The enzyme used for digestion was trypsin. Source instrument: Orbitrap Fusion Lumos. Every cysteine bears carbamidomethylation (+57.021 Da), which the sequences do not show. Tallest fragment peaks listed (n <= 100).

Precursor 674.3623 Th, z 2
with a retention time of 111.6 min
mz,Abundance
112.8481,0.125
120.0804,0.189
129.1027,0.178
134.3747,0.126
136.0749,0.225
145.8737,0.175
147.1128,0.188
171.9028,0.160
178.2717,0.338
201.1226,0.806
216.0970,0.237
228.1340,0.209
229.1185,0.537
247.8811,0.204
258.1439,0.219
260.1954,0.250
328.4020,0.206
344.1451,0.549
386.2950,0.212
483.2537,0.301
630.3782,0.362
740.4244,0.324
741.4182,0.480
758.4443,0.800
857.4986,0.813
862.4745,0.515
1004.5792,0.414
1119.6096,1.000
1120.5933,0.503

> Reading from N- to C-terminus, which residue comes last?
Residue: lysine (K).

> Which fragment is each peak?
147.1128 (y1), 630.3782 (y6), 758.4443 (y7), 857.4986 (y8), 1004.5792 (y9), 1119.6096 (y10), 229.1185 (b2), 344.1451 (b3), 129.1027 (y1-H2O), 258.1439 (y3-NH3), 740.4244 (y7-H2O), 741.4182 (y7-NH3), 201.1226 (a2), 228.1340 (internal VQ), 120.0804 (F immonium)

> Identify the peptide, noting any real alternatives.
VEDFVQLLEGAK [0.99]

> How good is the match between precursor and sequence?
The computed m/z is 674.3614; the error is therefore +1.4 ppm.

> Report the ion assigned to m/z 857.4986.
You are looking at y8 at m/z 857.4986, which corresponds to the last 8 residues (VQLLEGAK), charge 1+.

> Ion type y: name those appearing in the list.
y1, y6, y7, y8, y9 and y10.

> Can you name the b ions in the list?
b2 and b3.